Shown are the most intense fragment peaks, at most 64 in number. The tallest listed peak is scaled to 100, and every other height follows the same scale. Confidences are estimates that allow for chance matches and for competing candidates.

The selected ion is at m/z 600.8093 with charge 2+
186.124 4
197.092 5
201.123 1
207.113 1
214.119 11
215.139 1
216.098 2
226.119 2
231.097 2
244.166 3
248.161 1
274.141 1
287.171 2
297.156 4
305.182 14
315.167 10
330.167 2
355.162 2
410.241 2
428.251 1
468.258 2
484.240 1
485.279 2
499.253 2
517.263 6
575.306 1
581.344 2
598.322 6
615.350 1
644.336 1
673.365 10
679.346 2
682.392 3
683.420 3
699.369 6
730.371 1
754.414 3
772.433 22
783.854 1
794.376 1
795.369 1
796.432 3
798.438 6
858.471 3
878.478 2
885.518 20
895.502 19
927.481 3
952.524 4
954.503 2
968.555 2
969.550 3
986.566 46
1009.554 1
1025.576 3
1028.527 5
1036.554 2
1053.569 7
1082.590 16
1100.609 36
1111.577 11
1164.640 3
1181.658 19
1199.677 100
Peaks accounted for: 244.166 y2 | 274.141 b3 | 484.240 b5-H2O | 598.322 y5 | 699.369 y6 | 798.438 y7 | 927.481 y8 | 1028.527 y9
Putative peptide: TATEVTPQEPK [highly likely]
Mass error: +0.6 ppm
Bonds covered: 6 of 10
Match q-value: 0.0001
Neutral mass: 1199.604 Da

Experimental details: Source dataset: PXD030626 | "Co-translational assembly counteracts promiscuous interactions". Source organism: Saccharomyces cerevisiae. The sample: material: affinity pull-down eluate. Proteolysis was carried out with trypsin. For these measurements the instrument was Orbitrap Fusion Lumos. Multiply charged fragments may be listed at their singly charged m/z, since the data were charge-deconvoluted.